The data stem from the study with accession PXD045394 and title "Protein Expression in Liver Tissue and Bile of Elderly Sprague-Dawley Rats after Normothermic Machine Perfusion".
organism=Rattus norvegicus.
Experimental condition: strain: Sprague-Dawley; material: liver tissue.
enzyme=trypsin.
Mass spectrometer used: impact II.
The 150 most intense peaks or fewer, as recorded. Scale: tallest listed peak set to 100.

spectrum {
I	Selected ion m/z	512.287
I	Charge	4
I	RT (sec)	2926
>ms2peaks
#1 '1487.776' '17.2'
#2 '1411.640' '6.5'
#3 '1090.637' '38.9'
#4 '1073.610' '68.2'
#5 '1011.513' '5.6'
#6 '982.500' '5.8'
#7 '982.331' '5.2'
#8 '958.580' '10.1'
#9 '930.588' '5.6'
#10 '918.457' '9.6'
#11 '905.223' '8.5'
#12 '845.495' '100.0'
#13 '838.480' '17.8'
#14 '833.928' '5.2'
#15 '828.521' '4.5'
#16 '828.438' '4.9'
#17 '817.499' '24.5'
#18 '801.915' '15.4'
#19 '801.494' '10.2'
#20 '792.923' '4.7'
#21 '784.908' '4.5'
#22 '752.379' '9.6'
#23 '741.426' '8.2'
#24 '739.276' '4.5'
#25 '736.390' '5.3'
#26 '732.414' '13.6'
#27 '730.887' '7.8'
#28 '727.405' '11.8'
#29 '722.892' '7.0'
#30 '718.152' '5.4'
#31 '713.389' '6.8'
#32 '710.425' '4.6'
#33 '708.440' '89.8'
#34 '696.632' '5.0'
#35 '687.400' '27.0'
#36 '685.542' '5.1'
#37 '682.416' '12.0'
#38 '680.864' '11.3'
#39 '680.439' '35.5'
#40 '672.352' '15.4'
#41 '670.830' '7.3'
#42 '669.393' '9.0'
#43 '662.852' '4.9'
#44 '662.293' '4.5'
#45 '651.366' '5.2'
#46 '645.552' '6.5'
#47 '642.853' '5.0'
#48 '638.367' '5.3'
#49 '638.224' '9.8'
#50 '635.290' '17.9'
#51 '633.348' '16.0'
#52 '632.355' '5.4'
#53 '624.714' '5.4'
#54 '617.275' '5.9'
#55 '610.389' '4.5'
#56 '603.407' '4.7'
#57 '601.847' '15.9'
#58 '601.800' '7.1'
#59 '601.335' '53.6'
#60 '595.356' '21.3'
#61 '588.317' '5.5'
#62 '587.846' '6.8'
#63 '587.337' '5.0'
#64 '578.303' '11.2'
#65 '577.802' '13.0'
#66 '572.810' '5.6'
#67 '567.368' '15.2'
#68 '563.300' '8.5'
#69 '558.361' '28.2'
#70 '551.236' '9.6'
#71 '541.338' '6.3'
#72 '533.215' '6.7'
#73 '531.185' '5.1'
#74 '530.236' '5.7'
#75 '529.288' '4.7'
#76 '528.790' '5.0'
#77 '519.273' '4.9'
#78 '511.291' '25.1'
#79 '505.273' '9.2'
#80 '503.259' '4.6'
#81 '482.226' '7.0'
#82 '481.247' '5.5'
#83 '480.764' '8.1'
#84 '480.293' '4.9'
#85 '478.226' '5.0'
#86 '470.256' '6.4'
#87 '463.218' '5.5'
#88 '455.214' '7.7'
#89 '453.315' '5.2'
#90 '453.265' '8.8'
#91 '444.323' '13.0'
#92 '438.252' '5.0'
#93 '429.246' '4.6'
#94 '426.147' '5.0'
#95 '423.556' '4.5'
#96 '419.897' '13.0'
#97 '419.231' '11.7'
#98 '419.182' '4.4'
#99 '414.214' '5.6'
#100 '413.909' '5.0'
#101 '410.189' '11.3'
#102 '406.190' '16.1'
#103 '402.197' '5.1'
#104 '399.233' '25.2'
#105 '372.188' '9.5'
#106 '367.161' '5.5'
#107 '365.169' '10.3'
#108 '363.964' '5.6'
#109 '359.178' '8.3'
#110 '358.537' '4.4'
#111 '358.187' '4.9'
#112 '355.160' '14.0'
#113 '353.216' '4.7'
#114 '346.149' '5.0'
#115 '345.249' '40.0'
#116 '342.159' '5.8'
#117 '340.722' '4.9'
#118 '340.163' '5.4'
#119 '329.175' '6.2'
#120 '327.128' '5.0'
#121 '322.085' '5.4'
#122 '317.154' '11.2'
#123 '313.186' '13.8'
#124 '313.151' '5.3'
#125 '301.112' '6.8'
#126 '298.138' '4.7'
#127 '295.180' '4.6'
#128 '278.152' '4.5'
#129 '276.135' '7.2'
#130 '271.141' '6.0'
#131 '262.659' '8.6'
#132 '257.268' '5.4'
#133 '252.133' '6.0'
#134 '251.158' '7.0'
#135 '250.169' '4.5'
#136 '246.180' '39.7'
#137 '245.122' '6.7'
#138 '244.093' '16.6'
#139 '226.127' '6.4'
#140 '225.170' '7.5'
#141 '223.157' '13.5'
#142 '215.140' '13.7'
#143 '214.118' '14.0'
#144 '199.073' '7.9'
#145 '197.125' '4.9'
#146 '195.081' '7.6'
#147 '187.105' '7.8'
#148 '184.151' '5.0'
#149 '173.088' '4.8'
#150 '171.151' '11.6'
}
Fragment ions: 246.180 -> y2, 345.249 -> y3, 444.323 -> y4, 558.361 -> y5, 687.400 -> y6, 399.233 -> b3, 595.356 -> b5, 708.440 -> b6, 845.495 -> b7, 958.580 -> b8, 1073.610 -> b9, 358.537 -> b9+++, 601.335 -> b10++, 801.915 -> b14++, 541.338 -> y5-NH3, 669.393 -> y6-H2O, 727.405 -> y7-NH3, 828.438 -> y8-NH3, 528.790 -> b9-NH3++, 642.853 -> b11-H2O++, 736.390 -> b13-NH3++, 215.140 -> a2, 817.499 -> a7, 930.588 -> a8, 214.118 -> int(NV), 244.093 -> int(DQ), 301.112 -> int(GEN), 313.186 -> int(NVV), 529.288 -> b9-NH3++ iso1
Best match: LERPVIHIDQTGENVVVK - 99%
Formula: C90H152N26O28
Calculated monoisotopic mass: 2045.1269 Da
Share of listed intensity explained: 41%
Bonds covered: 12 of 17
Protein's organism: Rattus norvegicus
Measured neutral mass: 2045.119 Da
Residues whose order the peaks leave open: L1-R3, P4-V5, T11-G12, V17-K18